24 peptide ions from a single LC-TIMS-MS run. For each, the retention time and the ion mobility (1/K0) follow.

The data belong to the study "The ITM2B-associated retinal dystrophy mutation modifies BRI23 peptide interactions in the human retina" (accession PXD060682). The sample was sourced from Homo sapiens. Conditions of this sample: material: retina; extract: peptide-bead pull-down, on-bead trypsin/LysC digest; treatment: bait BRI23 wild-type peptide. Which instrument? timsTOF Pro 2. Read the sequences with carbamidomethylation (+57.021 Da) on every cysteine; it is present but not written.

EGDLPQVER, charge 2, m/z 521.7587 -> 1/K0 0.842, RT 14.0 min
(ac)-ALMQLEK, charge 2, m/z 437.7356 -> 1/K0 0.806, RT 15.9 min
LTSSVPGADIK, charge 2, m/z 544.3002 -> 1/K0 0.878, RT 15.4 min
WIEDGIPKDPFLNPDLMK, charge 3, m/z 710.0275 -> 1/K0 0.946, RT 39.3 min
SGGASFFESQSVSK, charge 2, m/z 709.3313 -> 1/K0 0.979, RT 21.5 min
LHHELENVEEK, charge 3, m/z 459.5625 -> 1/K0 0.772, RT 7.9 min
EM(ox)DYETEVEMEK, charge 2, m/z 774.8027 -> 1/K0 1.022, RT 21.6 min
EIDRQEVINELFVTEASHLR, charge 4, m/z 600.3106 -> 1/K0 0.907, RT 39.8 min
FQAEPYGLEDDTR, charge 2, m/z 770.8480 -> 1/K0 1.020, RT 22.4 min
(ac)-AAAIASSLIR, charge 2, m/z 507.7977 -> 1/K0 0.874, RT 40.8 min
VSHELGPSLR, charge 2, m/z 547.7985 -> 1/K0 0.898, RT 12.3 min
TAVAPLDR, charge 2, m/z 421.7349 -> 1/K0 0.767, RT 11.7 min
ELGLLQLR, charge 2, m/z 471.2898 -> 1/K0 0.836, RT 33.6 min
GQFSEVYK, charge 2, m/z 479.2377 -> 1/K0 0.822, RT 14.5 min
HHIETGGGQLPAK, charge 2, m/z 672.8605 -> 1/K0 0.955, RT 7.3 min
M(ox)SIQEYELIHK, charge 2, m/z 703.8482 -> 1/K0 1.011, RT 25.2 min
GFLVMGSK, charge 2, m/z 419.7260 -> 1/K0 0.777, RT 23.8 min
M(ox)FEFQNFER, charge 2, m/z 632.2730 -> 1/K0 0.924, RT 30.4 min
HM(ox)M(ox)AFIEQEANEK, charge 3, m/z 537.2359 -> 1/K0 0.827, RT 23.9 min
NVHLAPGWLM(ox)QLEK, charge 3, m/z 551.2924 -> 1/K0 0.821, RT 37.2 min
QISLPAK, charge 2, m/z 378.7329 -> 1/K0 0.809, RT 14.6 min
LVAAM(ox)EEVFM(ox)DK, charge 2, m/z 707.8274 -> 1/K0 0.991, RT 36.3 min
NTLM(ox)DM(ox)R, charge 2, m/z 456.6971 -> 1/K0 0.790, RT 17.4 min
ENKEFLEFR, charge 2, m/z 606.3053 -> 1/K0 0.914, RT 23.0 min